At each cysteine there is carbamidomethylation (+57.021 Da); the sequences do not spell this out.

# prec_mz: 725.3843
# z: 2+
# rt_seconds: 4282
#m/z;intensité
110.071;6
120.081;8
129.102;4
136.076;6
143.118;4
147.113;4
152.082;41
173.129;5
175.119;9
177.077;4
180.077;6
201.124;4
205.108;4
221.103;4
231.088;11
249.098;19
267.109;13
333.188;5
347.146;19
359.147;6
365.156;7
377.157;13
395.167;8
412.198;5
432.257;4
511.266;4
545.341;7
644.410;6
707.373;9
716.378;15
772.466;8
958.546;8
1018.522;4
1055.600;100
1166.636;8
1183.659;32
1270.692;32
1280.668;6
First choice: (ac)-HSQPWQVLVASR [firm, 99%]
Modifications: acetylation on the N-terminus
Molecular formula: C65H100N20O18
Theoretical neutral mass: 1448.7524 Da
Precursor mass error: +1.1 ppm
Bonds covered: 10 of 11
From protein: Prostate-specific antigen (KLK3, P07288)
Residues: 34-45
Observed mass: 1448.754 Da
Order not shown by the fragments: A10-S11
Assigned peaks:
m/z 1055.600: y9
m/z 152.082: a1
m/z 1183.659: y10
m/z 1270.692: y11
m/z 249.098: b2-H2O
m/z 716.378: precursor-H2O++
m/z 377.157: b3-H2O
m/z 267.109: b2
m/z 175.119: y1
m/z 958.546: y8
m/z 395.167: b3
m/z 1166.636: y10-NH3
m/z 772.466: y7
m/z 545.341: y5
m/z 180.077: b1
m/z 644.410: y6
m/z 110.071: imm H
m/z 333.188: y3
m/z 412.198: int. QPW
m/z 511.266: int. PWQV
m/z 432.257: y4

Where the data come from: The sample was prepared from Homo sapiens. Sample conditions: clinical group: histologically normal; time: adult; material: prostate; extract: SDS-PAGE gel protein fractionation; method: gel fractionation, LTQ Orbitrap Elite; fraction: 22. The peptides result from digestion with trypsin. MS2 fragmentation method: HCD.